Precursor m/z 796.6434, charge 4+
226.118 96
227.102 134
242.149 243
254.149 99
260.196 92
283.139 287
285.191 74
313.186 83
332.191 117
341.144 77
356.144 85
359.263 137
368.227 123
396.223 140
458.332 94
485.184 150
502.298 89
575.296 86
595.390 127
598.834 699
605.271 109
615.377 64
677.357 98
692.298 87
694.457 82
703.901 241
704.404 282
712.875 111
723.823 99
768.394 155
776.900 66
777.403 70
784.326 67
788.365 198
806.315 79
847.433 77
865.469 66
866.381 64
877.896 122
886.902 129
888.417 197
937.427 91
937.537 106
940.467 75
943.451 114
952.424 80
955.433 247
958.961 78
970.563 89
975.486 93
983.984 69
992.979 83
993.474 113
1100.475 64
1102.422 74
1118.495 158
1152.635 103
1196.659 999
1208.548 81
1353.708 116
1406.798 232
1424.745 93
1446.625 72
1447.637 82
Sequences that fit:
* LGAAPEEESAYVAGER[Deamidated]QASNSQQDVHVVLK - confident
Molecular formula: C135H215N39O50 | Theoretical neutral mass: 3182.5480 Da | Precursor error: -1.1 ppm | Explained intensity: 32% | Bond coverage: 14 of 29 | Source protein: NSFL1 cofactor p47 (NSFL1C, A0A671WXW5) | Protein positions: 158-187 | Organism: Sparus aurata | Neutral mass: 3182.544 Da | Order taken from the database: L1-A3, P5-A10, V12-R16, S19-N20, S21-Q22, Q23-D24, L29-K30
Fragment matches:
226.118 96 unknown
227.102 134 unknown
242.149 243 b3
254.149 99 unknown
260.196 92 y2
283.139 287 unknown
285.191 74 a4
313.186 83 b4
332.191 117 unknown
341.144 77 unknown
356.144 85 PEE internal
359.263 137 y3
368.227 123 unknown
396.223 140 unknown
458.332 94 y4
485.184 150 PEEE internal
502.298 89 unknown
575.296 86 unknown
595.390 127 y5
598.834 699 unknown
605.271 109 unknown
615.377 64 unknown
677.357 98 y12 2+
692.298 87 unknown
694.457 82 y6
703.901 241 unknown
704.404 282 unknown
712.875 111 y13 2+
723.823 99 unknown
768.394 155 y14-NH3 2+
776.900 66 y14 2+
777.403 70 y14 2+ 13C
784.326 67 unknown
788.365 198 unknown
806.315 79 unknown
847.433 77 unknown
865.469 66 unknown
866.381 64 b9-H2O
877.896 122 unknown
886.902 129 unknown
888.417 197 unknown
937.427 91 b10-H2O
937.537 106 y8
940.467 75 unknown
943.451 114 unknown
952.424 80 unknown
955.433 247 b10
958.961 78 unknown
970.563 89 unknown
975.486 93 y18-NH3 2+
983.984 69 unknown
992.979 83 unknown
993.474 113 unknown
1100.475 64 b11-H2O
1102.422 74 unknown
1118.495 158 b11
1152.635 103 y10
1196.659 999 unknown
1208.548 81 unknown
1353.708 116 y12
1406.798 232 unknown
1424.745 93 y13
1446.625 72 unknown
1447.637 82 unknown

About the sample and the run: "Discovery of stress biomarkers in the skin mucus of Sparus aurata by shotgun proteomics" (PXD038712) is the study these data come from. The sample derives from Sparus aurata. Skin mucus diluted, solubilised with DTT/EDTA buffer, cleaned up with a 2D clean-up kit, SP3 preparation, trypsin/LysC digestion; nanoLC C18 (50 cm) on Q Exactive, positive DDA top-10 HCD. Sample details: material: skin mucus; treatment: hypoxia. The digestion used trypsin. Note that the instrument was Q Exactive.